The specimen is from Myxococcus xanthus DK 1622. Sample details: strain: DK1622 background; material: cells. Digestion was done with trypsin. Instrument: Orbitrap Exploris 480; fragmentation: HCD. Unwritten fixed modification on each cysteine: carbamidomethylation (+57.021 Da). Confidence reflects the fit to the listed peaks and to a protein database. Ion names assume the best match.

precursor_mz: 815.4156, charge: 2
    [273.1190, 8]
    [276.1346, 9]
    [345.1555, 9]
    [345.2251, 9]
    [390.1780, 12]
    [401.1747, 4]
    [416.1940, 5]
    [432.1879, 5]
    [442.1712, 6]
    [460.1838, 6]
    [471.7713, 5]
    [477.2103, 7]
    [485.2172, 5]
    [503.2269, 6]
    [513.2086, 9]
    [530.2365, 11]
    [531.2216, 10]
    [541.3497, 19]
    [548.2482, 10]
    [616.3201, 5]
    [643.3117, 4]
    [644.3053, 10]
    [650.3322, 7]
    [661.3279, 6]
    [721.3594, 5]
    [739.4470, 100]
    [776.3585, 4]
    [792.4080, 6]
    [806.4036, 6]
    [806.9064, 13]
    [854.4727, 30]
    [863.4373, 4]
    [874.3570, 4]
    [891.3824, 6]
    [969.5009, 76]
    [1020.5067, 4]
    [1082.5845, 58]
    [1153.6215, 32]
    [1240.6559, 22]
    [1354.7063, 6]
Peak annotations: 345.2251: y3, 541.3497: y5, 739.4470: y7, 854.4727: y8, 969.5009: y9, 1082.5845: y10, 1153.6215: y11, 1240.6559: y12, 1354.7063: y13, 276.1346: b3, 390.1780: b4, 477.2103: b5, 548.2482: b6, 661.3279: b7, 776.3585: b8, 891.3824: b9, 460.1838: b5-NH3, 530.2365: b6-H2O, 531.2216: b6-NH3, 644.3053: b7-NH3, 874.3570: b9-NH3, 806.4036: prec-H2O^2+, 806.9064: prec-NH3^2+, 273.1190: internal ANS
Potential peptides:
1. FGANSAIDDPTPVVAR 99%
Chemical formula: C71H112N20O24
Precursor mass error: +0.5 ppm
From protein: Type IV major pilin protein PilA (pilA, Q59589)
Residues the ladder does not order: F1-A3, P10-T11, P12-V13, V14-R16